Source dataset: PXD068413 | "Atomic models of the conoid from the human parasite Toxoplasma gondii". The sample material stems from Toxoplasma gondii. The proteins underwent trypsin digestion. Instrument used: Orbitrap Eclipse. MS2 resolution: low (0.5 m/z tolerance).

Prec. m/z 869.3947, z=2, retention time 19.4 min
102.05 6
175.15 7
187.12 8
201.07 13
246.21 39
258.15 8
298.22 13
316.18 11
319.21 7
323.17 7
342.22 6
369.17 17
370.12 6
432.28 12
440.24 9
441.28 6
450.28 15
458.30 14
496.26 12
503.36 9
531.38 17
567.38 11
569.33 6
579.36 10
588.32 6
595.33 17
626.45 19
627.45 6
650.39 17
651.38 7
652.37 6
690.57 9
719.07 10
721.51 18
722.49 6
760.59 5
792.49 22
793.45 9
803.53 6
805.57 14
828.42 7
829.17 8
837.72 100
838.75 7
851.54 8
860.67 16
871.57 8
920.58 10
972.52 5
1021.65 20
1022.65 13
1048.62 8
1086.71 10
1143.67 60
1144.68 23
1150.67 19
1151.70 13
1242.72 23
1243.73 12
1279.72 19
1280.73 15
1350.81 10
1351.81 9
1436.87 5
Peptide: GPM[+15.9949]GHVGGGTGGMPAPDAR [secure, 99%]
Molecular formula: C70H112N24O24S2
Intensity explained: 40%
Backbone bonds with an ion: 12 of 18
Observed mass: 1736.775 Da
Interpreted peaks: 175.15 y1, 246.21 y2, 342.22 b4-NH3, 440.24 y4-H2O, 458.30 y4, 496.26 b5, 567.38 a6, 595.33 b6, 626.45 y6, 627.45 y6 isotope, 652.37 b7, 690.57 y15++, 719.07 y16++, 792.49 y17++, 860.67 parent-H2O++, 871.57 y9, 972.52 y10, 1086.71 y12, 1143.67 y13, 1144.68 y13 isotope, 1242.72 y14, 1243.73 y14 isotope, 1436.87 y16